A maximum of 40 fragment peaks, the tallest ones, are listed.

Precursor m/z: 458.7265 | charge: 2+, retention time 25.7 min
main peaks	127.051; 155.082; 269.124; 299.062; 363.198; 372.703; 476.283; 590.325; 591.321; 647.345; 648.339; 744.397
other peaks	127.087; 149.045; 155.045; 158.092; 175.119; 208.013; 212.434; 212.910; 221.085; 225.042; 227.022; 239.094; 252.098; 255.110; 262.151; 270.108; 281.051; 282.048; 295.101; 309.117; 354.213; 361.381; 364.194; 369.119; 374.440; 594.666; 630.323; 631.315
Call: GN[Deamidated]PGNITSR 99%
Elemental formula: C36H61N13O15
Calculated mass: 915.4410 Da
Precursor mass error: -2.8 ppm
Explained intensity: 62%
Protein match: 3-ketoacyl-CoA thiolase, peroxisomal (ACAA1, P09110)
Order taken from the database: G1-N2
Annotated peaks: 127.087: int. PG-CO | 155.045: b2-H2O | 155.082: int. PG | 158.092: y1-NH3 | 175.119: y1 | 252.098: b3-H2O | 262.151: y2 | 269.124: int. PGN | 270.108: b3 | 309.117: b4-H2O | 363.198: y3 | 372.703: y7++ | 476.283: y4 | 590.325: y5 | 630.323: y6-NH3 | 647.345: y6 | 744.397: y7

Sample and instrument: Derived from Homo sapiens. Proteins were cut into peptides with trypsin. MS2 fragmentation method: HCD.